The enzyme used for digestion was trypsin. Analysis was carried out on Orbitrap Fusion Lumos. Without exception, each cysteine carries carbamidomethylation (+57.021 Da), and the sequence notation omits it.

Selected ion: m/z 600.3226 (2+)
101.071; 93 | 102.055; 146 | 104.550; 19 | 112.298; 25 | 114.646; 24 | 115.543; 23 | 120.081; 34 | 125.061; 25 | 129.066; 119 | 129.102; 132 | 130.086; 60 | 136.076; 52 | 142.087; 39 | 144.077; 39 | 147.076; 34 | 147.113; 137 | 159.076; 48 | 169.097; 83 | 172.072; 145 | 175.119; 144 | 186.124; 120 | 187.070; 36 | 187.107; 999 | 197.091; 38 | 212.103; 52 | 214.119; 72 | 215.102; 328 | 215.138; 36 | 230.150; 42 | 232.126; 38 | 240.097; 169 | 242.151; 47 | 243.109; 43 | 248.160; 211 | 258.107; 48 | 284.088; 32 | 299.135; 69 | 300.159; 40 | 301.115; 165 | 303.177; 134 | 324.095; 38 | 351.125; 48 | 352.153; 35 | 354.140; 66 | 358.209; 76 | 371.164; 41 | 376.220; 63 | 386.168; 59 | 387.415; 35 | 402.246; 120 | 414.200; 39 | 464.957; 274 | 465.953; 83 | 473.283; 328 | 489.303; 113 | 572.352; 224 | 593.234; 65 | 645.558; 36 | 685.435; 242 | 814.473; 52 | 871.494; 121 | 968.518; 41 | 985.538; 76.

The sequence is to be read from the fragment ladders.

Precursor: m/z 600.3226; charge: 2+; neutral mass: 1198.631 Da.

With water plus a proton (19.018) as the starting point, the y ladder from the C-terminus reads:
y1 175.119: +156.101 = R
y2 303.177: +128.058 = Q
y3 402.246: +99.069 = V
y4 473.283: +71.037 = A
y5 572.352: +99.069 = V
y6 685.435: +113.083 = L/I
y7 814.473: +129.038 = E
y8 871.494: +57.021 = G
y9 985.538: +114.044 = N
End of the y ladder to MH+: 214.10 = a gap that fits D + V (order open)

Start at 1.007 (a proton) and follow the b series from the N-terminus:
b2 215.102: +214.095 = a gap that fits D + V (order open)
b4 386.168: +171.066 = a gap that fits G + N (order open)

Sequence with mass gaps: [214.095]NGELVAVQR. I and L are not distinguished.

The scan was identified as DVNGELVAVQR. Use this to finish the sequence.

214.095 = DV (calculated 214.095)
Calculated mass 1198.631 Da; observed 1198.631 Da.

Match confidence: 0.99
Fragment matches: a2 187.107, b2 215.102, y4 473.283, y6 685.435, y5 572.352, int(NGE) 301.115, imm. E 102.055, int(NG) 172.072, y1 175.119, y2 303.177, y8 871.494, int(VN-CO) 186.124, y3 402.246, imm. Q 101.071, y9 985.538, int(VN) 214.119, b4 386.168, y7 814.473, int(GE-CO) 159.076, y9-NH3 968.518, int(NGEL) 414.200, int(NG-CO) 144.077, b2-H2O 197.091, int(GE) 187.070